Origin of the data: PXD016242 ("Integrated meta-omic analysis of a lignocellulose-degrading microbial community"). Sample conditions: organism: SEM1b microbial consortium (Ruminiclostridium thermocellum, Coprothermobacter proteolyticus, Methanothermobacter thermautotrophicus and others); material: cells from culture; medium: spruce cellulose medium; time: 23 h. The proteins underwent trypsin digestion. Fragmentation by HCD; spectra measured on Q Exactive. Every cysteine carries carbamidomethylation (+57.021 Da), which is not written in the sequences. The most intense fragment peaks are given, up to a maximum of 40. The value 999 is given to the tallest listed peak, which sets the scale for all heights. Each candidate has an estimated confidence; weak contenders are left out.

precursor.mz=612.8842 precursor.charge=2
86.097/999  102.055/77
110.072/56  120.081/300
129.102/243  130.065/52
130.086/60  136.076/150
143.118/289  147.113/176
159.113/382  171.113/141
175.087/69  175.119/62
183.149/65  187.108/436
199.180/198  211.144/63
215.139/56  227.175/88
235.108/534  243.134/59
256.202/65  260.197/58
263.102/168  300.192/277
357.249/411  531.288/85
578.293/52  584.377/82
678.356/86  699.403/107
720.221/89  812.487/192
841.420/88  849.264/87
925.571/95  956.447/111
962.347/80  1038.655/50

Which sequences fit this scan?
SVLIIDGGIPLK
Confidence: 99%

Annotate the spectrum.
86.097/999 [immonium L/I]  102.055/77 [?]
110.072/56 [?]  120.081/300 [?]
129.102/243 [y1-H2O]  130.065/52 [?]
130.086/60 [y1-NH3]  136.076/150 [?]
143.118/289 [int(GI-CO)]  147.113/176 [y1]
159.113/382 [a2]  171.113/141 [int(GI)]
175.087/69 [?]  175.119/62 [?]
183.149/65 [int(IP-CO)]  187.108/436 [b2]
199.180/198 [int(LI-CO)]  211.144/63 [int(IP)]
215.139/56 [?]  227.175/88 [int(LI)]
235.108/534 [?]  243.134/59 [?]
256.202/65 [?]  260.197/58 [y2]
263.102/168 [?]  300.192/277 [b3]
357.249/411 [y3]  531.288/85 [?]
578.293/52 [?]  584.377/82 [y6]
678.356/86 [?]  699.403/107 [y7]
720.221/89 [?]  812.487/192 [y8]
841.420/88 [?]  849.264/87 [?]
925.571/95 [y9]  956.447/111 [?]
962.347/80 [?]  1038.655/50 [y10]

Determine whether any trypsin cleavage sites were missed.
It has none.

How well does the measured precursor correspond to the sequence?
The deviation from the calculated m/z of 612.8817 is +4.0 ppm.

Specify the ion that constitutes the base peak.
Ion immonium L/I is the peak at m/z 86.097: the immonium ion of leucine or isoleucine.

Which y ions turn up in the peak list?
y1, y2, y3, y6, y7, y8, y9 and y10.